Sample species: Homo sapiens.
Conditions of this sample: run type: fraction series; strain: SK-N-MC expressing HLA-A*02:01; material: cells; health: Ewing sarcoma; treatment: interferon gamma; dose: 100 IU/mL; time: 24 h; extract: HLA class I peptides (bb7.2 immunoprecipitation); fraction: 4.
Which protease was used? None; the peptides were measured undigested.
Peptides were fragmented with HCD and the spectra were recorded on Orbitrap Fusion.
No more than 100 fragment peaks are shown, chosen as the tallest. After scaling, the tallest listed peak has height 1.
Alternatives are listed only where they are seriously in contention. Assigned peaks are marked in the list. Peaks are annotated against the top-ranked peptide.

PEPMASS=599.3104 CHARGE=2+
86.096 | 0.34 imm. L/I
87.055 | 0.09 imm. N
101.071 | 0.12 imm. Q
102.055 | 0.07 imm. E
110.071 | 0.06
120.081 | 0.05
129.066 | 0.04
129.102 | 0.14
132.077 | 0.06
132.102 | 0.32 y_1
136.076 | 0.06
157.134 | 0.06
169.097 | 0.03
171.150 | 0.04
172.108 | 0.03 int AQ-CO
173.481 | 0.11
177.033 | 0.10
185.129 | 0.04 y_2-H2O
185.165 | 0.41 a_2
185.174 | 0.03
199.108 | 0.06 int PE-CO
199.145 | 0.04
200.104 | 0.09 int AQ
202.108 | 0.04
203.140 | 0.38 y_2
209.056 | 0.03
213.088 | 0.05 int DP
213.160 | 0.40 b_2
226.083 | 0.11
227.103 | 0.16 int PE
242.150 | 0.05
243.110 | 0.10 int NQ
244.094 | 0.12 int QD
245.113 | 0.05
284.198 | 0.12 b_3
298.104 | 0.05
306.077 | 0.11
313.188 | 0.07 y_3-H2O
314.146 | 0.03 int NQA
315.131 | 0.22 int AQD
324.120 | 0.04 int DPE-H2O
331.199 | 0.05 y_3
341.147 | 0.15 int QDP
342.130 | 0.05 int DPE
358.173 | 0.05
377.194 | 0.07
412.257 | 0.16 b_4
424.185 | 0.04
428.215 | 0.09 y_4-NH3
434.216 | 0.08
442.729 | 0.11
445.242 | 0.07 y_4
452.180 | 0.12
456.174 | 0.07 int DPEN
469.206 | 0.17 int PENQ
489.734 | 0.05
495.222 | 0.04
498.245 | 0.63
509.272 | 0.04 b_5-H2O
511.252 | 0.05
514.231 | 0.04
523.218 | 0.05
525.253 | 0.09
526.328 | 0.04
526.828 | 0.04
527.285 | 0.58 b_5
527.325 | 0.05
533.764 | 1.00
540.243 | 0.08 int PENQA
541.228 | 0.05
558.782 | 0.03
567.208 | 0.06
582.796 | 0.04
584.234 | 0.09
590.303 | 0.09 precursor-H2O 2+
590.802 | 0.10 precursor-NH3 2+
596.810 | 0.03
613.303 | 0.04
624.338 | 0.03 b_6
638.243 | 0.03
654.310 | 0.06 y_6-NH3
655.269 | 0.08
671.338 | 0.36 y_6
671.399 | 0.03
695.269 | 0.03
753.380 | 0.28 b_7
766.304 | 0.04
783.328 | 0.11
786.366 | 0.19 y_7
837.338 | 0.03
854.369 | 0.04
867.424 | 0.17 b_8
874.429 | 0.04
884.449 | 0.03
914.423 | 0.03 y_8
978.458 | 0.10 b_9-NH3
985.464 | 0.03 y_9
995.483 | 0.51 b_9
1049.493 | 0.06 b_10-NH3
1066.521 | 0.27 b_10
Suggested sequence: VLAQDPENQAL (confident)
Mods: none | Elemental formula: C51H84N14O19 | Calculated mass: 1196.6037 Da | Precursor error: +2.1 ppm | Matched intensity: 61% | From protein: Ribonuclease P protein subunit p21 (RPP21, Q9H633) | Species: Homo sapiens | Measured neutral mass: 1196.606 Da | Stretches of unproven order: V1-L2